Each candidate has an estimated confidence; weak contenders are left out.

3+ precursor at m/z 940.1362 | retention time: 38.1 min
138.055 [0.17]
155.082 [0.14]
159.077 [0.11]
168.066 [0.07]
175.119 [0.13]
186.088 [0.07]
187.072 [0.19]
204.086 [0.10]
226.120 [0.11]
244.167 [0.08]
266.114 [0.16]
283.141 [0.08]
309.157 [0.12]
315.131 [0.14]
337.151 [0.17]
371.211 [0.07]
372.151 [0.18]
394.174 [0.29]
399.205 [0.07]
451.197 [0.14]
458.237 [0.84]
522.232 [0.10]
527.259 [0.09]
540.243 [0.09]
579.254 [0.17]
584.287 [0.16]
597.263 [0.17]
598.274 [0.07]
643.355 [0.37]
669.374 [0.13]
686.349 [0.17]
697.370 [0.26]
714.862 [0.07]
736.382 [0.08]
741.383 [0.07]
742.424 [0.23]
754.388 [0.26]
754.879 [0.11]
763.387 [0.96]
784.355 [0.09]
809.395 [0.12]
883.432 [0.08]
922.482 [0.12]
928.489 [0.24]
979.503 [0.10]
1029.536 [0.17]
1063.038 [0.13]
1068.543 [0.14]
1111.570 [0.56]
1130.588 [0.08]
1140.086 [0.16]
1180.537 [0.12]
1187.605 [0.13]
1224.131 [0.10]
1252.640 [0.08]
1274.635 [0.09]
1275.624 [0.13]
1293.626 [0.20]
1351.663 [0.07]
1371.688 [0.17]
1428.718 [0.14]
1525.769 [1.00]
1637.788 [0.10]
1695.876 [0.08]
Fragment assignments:
| m/z | ion |
|---|---|
| 175.119 | y1 |
| 458.237 | y4 |
| 643.355 | y6 |
| 742.424 | y7 |
| 928.489 | y9 |
| 1029.536 | y10 |
| 1130.588 | y11 |
| 1187.605 | y12 |
| 1274.635 | y13 |
| 1371.688 | y14 |
| 686.349 | y14++ |
| 1428.718 | y15 |
| 714.862 | y15++ |
| 1525.769 | y16 |
| 763.387 | y16++ |
| 1695.876 | y18 |
| 1063.038 | y22++ |
| 1111.570 | y23++ |
| 1140.086 | y24++ |
| 1224.131 | y26++ |
| 1252.640 | y27++ |
| 187.072 | b2 |
| 315.131 | b3 |
| 372.151 | b4 |
| 540.243 | b6 |
| 597.263 | b7 |
| 1180.537 | b13 |
| 1293.626 | b14 |
| 754.388 | y16-H2O++ |
| 754.879 | y16-NH3++ |
| 451.197 | b5-H2O |
| 522.232 | b6-H2O |
| 579.254 | b7-H2O |
| 1275.624 | b14-H2O |
| 159.077 | a2 |
| 155.082 | GP internal |
| 186.088 | QG internal |
| 226.120 | GPA internal |
| 283.141 | QGP internal |
| 309.157 | GPPG internal |
| 399.205 | PPGF internal |
| 584.287 | PPGFQG internal |
Peptide: GEQGPAGPPGFQGLPGPSGTTGEVGKPGER
Est. probability: 0.99
Mods: none
Calculated mass: 2817.3682 Da
Error: +6.6 ppm
Explained intensity: 77%
Bonds covered: 20 of 29
Observed mass: 2817.387 Da
Order not shown by the fragments: G1-E2, P5-A6, P9-Q12, G22-E23, G25-K26, P27-E29

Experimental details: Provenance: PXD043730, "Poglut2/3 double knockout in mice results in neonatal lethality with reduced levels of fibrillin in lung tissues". This sample is of Mus musculus origin. The digesting enzyme was trypsin. These are HCD spectra acquired on Q Exactive.